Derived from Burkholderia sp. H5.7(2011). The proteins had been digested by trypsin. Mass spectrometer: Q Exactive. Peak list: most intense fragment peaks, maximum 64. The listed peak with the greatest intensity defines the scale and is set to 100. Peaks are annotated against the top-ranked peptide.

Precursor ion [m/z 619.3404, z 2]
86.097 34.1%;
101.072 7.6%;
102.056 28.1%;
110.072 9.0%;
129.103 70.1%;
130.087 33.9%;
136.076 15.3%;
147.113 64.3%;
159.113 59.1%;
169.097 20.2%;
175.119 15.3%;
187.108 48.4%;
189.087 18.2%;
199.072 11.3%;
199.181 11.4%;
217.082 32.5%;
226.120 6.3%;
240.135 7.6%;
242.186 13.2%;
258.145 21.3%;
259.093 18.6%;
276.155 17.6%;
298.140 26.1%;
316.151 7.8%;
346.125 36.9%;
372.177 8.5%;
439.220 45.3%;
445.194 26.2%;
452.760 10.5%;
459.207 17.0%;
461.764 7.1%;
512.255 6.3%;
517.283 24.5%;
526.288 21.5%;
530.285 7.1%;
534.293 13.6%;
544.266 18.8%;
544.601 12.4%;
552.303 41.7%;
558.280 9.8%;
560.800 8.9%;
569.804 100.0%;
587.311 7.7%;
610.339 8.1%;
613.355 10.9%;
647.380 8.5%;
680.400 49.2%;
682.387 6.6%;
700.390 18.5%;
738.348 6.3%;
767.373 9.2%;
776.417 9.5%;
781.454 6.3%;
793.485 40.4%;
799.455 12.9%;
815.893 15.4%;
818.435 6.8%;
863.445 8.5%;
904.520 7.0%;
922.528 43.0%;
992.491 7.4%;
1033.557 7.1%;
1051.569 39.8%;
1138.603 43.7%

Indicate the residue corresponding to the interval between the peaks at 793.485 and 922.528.
Spacing 129.043 -> glutamate (E), residue mass 129.043.

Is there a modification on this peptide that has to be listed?
None to report.

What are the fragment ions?
y1 = 147.113, y2 = 276.155, y3 = 439.220, y4 = 552.303, y5 = 680.400, y6 = 793.485, y7 = 922.528, y7²⁺ = 461.764, y8 = 1051.569, y8²⁺ = 526.288, y9 = 1138.603, y9²⁺ = 569.804, b2 = 187.108, b3 = 316.151, b4 = 445.194, b5 = 558.280, b7 = 799.455, y1-H2O = 129.103, y1-NH3 = 130.087, y2-H2O = 258.145, y4-H2O = 534.293, y7-H2O = 904.520, y7-H2O²⁺ = 452.760, y8-H2O = 1033.557, y8-H2O²⁺ = 517.283, y9-H2O²⁺ = 560.800, b2-H2O = 169.097, b3-H2O = 298.140, b7-H2O = 781.454, a2 = 159.113, a5 = 530.285, precursor-H2O²⁺ = 610.339, SE-CO internal = 189.087, SE-H2O internal = 199.072, SE internal = 217.082, IK internal = 242.186, EE internal = 259.093, SEE internal = 346.125, EEI internal = 372.177, SEEI internal = 459.207, imm. L/I = 86.097, imm. E = 102.056, imm. Y = 136.076

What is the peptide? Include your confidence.
VSEEIKIYEK
Assignment confidence: very high
Close rivals: none

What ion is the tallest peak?
The ion y9²⁺ gives the peak at m/z 569.804; it corresponds to the last 9 residues (SEEIKIYEK), charge 2+.

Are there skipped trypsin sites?
Cleavage was missed after K6, for a total of 1.